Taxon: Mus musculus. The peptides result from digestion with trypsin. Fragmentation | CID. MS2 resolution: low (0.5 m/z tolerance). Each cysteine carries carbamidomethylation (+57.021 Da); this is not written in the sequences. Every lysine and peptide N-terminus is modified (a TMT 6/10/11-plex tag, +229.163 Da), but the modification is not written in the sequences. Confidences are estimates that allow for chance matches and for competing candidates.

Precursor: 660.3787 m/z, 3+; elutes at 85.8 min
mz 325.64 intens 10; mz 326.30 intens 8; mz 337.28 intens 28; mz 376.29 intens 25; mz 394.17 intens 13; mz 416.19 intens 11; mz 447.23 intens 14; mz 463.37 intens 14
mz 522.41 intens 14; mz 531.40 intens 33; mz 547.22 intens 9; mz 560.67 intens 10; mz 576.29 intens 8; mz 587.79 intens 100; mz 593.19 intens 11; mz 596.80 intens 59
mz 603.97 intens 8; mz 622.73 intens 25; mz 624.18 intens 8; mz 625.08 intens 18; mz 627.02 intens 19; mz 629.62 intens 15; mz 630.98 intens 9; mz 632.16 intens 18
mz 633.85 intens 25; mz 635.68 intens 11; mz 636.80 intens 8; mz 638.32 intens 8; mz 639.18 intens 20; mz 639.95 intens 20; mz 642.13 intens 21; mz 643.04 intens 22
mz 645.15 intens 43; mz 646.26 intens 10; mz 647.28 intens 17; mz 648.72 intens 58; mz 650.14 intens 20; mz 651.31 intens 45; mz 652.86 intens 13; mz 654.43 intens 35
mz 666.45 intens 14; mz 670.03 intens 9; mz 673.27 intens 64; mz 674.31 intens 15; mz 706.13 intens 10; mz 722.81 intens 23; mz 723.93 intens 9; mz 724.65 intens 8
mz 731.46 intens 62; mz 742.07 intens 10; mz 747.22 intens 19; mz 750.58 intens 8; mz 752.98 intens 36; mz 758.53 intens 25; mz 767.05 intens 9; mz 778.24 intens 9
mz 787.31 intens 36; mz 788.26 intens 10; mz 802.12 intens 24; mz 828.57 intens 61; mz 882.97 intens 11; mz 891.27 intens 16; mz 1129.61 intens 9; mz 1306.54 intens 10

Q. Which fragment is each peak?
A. 587.79 is b9-H2O 2+ | 673.27 is y4 | 596.80 is b9 2+ | 787.31 is y5 | 531.40 is b8-H2O 2+ | 337.28 is y4 2+ | 376.29 is y1 | 758.53 is y12 2+ | 647.28 is b4-H2O | 891.27 is b6 | 674.31 is y4 iso1 | 447.23 is y2 | 394.17 is y5 2+ | 1306.54 is b10 | 788.26 is y5 iso1 | 778.24 is b5 | 767.05 is b12 2+ | 576.29 is y3

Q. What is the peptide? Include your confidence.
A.
- SFSNIISTLNPEAK | secure, 99%

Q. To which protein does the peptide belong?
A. Glutaminyl-peptide cyclotransferase (Qpct, Q9CYK2), residues 120 to 133.

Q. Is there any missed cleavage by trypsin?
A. None were missed.